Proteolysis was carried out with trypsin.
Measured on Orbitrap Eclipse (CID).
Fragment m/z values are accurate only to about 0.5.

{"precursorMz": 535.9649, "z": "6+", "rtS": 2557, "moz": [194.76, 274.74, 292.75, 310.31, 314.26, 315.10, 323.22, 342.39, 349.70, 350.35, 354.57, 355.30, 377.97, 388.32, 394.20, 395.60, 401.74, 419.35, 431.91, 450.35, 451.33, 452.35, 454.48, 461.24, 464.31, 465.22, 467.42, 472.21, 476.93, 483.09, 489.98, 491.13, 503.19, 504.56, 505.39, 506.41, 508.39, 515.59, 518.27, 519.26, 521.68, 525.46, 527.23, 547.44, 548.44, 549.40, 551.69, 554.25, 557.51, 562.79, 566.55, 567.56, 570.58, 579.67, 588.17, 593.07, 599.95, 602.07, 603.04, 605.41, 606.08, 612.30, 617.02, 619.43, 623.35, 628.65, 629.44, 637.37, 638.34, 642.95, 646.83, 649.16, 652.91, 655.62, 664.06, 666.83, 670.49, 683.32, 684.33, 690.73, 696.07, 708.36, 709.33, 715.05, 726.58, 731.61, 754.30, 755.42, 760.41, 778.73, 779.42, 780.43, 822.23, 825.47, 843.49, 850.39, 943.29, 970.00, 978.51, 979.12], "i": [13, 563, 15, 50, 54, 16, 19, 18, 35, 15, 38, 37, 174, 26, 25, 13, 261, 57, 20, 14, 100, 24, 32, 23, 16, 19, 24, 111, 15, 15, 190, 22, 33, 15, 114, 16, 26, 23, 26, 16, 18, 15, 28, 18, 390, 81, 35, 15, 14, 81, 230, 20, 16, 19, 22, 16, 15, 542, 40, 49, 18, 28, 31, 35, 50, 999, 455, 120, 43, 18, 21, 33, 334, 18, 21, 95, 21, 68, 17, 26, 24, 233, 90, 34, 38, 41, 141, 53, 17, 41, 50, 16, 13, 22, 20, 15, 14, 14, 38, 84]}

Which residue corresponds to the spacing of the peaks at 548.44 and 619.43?
Measured gap 70.99 versus residue mass 71.04: a match to alanine (A).

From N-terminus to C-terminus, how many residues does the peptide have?
24 amino acid residues.

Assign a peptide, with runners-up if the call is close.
{"(tmtpro)-AEPPK(tmtpro)APEQEQAAPGPAAGGEAPK(tmtpro)": "secure, 99%"}

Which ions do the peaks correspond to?
274.74 y2++; 451.33 y1+; 452.35 y1+ isotope; 505.39 b2+; 506.41 b2+ isotope; 548.44 y2+; 549.40 y2+ isotope; 566.55 b5++; 602.07 b6++; 619.43 y3+; 628.65 y11++; 664.06 y12++

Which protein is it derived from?
Brain acid soluble protein 1 (BASP1, P80723), residues 98 to 121.

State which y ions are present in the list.
y1, y2, y3, y11 and y12.

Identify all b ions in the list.
b2, b5 and b6.